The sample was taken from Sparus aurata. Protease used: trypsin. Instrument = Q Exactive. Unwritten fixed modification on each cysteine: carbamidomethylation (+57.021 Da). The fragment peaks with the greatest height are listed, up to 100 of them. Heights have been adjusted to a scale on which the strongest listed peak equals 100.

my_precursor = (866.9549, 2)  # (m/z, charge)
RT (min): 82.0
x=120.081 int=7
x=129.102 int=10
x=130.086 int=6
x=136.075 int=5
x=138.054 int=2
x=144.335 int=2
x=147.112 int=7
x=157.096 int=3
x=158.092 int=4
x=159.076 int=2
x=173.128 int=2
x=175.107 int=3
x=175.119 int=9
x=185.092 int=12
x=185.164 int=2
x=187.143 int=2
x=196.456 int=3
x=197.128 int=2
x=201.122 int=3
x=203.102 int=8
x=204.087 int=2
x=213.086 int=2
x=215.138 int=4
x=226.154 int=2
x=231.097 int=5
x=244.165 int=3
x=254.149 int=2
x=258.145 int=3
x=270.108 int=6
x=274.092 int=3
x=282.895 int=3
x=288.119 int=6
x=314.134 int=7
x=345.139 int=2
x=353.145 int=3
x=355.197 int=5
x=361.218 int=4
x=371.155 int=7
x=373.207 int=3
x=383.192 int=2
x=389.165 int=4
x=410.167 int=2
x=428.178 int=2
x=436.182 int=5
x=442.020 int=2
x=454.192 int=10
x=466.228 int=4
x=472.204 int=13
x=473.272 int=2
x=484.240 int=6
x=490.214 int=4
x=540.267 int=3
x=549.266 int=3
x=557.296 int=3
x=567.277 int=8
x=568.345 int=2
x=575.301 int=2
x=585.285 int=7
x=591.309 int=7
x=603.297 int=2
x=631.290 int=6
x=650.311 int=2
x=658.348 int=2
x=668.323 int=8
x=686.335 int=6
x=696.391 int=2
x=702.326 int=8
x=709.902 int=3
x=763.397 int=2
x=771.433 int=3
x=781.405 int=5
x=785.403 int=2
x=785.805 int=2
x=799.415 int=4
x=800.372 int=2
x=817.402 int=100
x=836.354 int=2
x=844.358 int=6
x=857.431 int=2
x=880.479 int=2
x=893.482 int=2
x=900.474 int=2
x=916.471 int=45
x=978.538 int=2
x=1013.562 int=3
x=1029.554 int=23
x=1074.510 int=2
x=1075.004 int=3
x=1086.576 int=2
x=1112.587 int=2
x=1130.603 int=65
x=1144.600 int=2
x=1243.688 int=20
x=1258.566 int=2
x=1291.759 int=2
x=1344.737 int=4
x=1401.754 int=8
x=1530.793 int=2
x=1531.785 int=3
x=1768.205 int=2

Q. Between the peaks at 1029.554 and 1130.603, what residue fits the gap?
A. The separation is 101.049, consistent with threonine (T) at residue mass 101.048.

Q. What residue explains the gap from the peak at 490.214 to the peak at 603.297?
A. The gap equals 113.083 and corresponds to leucine or isoleucine (L/I), which has a residue mass of 113.084.

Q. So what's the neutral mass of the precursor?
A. The calculation (m/z − 1.00728) × 2 returns 1731.895 Da.

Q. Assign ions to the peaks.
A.
- y_1-NH3+, 158.09
- int(GT), 159.08
- a_2+, 175.11
- y_1+, 175.12
- b_2-H2O+, 185.09
- int(TI-CO), 187.14
- int(VP), 197.13
- b_2+, 203.10
- int(TE-H2O), 213.09
- int(TI), 215.14
- int(TE), 231.10
- int(TEG-H2O), 270.11
- int(TEG), 288.12
- b_3-H2O+, 314.13
- y_3+, 361.22
- b_4-H2O+, 371.16
- int(GTIT), 373.21
- b_4+, 389.17
- b_5-H2O+, 472.20
- b_5+, 490.21
- y_10-NH3++, 557.30
- a_6+, 575.30
- b_6-H2O+, 585.29
- y_5+, 591.31
- b_6+, 603.30
- b_7-H2O+, 686.34
- b_8-H2O+, 799.42
- y_7-NH3+, 800.37
- y_7+, 817.40
- y_8+, 916.47
- y_9+, 1029.55
- y_10-H2O+, 1112.59
- y_10+, 1130.60
- y_11+, 1243.69
- y_12+, 1344.74
- y_13+, 1401.75
- y_14+, 1530.79
- y_14+ 13C, 1531.79

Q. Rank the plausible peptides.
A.
#1 TTEGTITLVPETESVR (prob. 0.99)